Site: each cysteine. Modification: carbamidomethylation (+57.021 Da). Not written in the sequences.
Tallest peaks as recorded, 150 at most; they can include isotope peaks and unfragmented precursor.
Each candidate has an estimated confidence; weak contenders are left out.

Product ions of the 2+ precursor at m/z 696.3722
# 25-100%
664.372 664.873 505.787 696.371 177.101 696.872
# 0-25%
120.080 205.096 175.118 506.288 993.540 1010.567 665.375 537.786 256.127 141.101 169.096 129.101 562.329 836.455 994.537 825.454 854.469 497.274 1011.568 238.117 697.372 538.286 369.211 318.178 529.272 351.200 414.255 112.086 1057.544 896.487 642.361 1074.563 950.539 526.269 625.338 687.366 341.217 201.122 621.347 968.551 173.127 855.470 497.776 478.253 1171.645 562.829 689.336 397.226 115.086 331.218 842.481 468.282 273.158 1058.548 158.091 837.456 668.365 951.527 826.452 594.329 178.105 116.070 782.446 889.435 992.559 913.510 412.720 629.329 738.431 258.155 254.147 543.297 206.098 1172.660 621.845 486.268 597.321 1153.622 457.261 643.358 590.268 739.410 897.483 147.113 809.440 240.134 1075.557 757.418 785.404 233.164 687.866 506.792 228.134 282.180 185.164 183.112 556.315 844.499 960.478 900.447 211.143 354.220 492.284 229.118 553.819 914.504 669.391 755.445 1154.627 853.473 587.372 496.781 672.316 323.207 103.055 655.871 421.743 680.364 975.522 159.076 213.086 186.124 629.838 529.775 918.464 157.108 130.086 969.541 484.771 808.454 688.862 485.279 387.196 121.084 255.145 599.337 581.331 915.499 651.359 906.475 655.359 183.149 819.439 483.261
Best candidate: GFLPASLVEM(ox)RR (near certain)
Molecular formula: C61H102N18O17S | Calculated mass: 1390.7391 Da | Mass error: -6.6 ppm | Matched intensity: 71% | Order not fixed by the main ion series: G1-F2, P4-A5, L7-E9
Peak identities:
- y1, 175.118
- y2, 331.218
- y3, 478.253
- y6, 819.439
- y7, 906.475
- y9, 1074.563
- y9(2+), 537.786
- y10(2+), 594.329
- b2, 205.096
- b3, 318.178
- b5, 486.268
- y1-18, 157.108
- y1-17, 158.091
- y3-64, 414.255
- y4-64, 543.297
- y4-17, 590.268
- y5-64, 642.361
- y5-17, 689.336
- y6-64, 755.445
- y7-64, 842.481
- y8-64, 913.510
- y8-17, 960.478
- y9-64, 1010.567
- y9-17, 1057.544
- y9-64(2+), 505.787
- y9-17(2+), 529.272
- y10-64(2+), 562.329
- b7-18, 668.365
- b9-18, 896.487
- b11-64, 1153.622
- a2, 177.101
- prec-64(2+), 664.372
- prec-18(2+), 687.366
- prec(2+), 696.371
- internal PAS-18, 238.117
- internal PAS, 256.127
- internal LPA, 282.180
- internal LPAS, 369.211
- internal PASLVE, 597.321
- immonium R-17, 112.086
- immonium F, 120.080
- immonium F+i, 121.084
- a2+i, 178.105
- b2+i, 206.098
- y9-64(2+)+i, 506.288
- y9-64(2+)+2i, 506.792
- y9-17(2+)+i, 529.775
- y9(2+)+i, 538.286
- y10-64(2+)+i, 562.829
- y5-64+i, 643.358
- prec-64(2+)+i, 664.873
- prec-64(2+)+2i, 665.375
- prec-18(2+)+i, 687.866
- prec(2+)+i, 696.872
- prec(2+)+2i, 697.372
- b9-18+i, 897.483
- y9-64+i, 1011.568
- y9-17+i, 1058.548
- y9+i, 1075.557
- b11-64+i, 1154.627

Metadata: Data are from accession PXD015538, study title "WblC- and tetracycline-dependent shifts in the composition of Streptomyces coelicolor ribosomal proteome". The sample was sourced from Streptomyces coelicolor A3(2). Conditions of this sample: strain: A3(2); material: 70S ribosome fraction; genotype: wblC deletion mutant; treatment: tetracycline; dose: 0.25 µg/ml; time: 2 h. Enzyme: trypsin. Fragment spectra were generated by HCD and measured on Q Exactive.